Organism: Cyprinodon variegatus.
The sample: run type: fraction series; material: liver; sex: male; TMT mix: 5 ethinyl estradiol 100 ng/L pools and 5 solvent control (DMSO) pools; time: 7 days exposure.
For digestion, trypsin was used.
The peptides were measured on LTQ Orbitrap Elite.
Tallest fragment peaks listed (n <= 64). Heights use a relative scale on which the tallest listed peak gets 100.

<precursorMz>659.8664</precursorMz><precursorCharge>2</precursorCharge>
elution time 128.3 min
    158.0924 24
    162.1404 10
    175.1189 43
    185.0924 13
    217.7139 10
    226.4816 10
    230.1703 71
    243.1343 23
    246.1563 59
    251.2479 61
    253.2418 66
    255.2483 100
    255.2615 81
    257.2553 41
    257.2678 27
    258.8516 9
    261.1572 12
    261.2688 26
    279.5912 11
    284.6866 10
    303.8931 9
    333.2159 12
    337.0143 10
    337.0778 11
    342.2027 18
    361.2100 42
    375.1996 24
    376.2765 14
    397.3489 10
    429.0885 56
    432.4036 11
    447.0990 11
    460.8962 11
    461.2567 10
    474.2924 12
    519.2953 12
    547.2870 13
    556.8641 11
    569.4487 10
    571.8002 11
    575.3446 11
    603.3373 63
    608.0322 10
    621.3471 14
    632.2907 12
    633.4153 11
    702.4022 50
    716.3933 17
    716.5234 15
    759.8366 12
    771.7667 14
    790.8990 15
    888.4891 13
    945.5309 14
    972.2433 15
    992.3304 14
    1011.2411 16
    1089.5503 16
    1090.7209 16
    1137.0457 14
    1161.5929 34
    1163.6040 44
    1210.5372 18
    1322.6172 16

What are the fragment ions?
175.1189 y1 | 246.1563 y2 | 375.1996 y3 | 716.3933 y6 | 361.2100 b1 | 474.2924 b2 | 603.3373 b3 | 702.4022 b4 | 158.0924 y1-NH3 | 333.2159 a1 | 575.3446 a3 | 342.2027 int LEV | 230.1703 whole tag

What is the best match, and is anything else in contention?
(tmt)-MLEVIEEAR, very strong, 99%

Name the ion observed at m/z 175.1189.
You are looking at y1 at m/z 175.1189, which corresponds to the last residue (R), charge 1+.

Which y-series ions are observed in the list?
y1, y2, y3 and y6.